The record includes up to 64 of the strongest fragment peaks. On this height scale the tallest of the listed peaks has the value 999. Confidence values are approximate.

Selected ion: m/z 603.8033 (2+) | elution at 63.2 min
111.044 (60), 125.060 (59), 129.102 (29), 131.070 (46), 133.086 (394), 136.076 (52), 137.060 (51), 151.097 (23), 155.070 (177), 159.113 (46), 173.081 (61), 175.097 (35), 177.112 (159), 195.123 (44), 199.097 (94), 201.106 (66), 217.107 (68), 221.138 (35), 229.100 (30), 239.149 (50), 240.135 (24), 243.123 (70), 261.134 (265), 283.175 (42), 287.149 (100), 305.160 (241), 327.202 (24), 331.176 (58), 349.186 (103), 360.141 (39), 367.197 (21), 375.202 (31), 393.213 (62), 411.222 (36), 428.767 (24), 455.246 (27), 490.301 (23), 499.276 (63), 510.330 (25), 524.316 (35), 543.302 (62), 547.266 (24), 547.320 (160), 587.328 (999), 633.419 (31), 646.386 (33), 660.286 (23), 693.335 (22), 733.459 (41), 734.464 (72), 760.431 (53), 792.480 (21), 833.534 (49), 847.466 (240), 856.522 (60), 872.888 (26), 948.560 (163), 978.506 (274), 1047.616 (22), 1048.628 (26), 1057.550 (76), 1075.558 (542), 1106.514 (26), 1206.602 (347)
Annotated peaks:
- a2+, 201.106
- b2+, 229.100
- b3+, 360.141
- y4+, 490.301
- y5+, 547.320
- y6+, 646.386
- b6+, 660.286
- y7+, 760.431
- y8+, 847.466
- y9+, 978.506
- y10-H2O+, 1057.550
- y10+, 1075.558
- p+, 1206.602
Call: MPMSNVGTTRL (0.99)
Theoretical neutral mass: 1205.5897 Da; Bond coverage: 7 of 10; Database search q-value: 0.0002; From protein: B-cell CLL/lymphoma 9-like protein (BCL9L, Q86UU0); Protein positions: 877-887; Taxon: Homo sapiens; Observed mass: 1205.592 Da

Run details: Material from Homo sapiens was analysed. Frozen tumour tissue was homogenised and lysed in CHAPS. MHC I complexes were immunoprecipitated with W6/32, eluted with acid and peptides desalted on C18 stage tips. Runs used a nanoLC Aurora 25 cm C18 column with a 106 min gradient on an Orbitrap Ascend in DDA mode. Sample conditions: material: primary tumor tissue (colon); clinical group: gastrointestinal stromal tumor; extract: HLA class I peptides (W6/32 immunoprecipitation). Protease digestion: not performed. Note that the instrument was Orbitrap Ascend.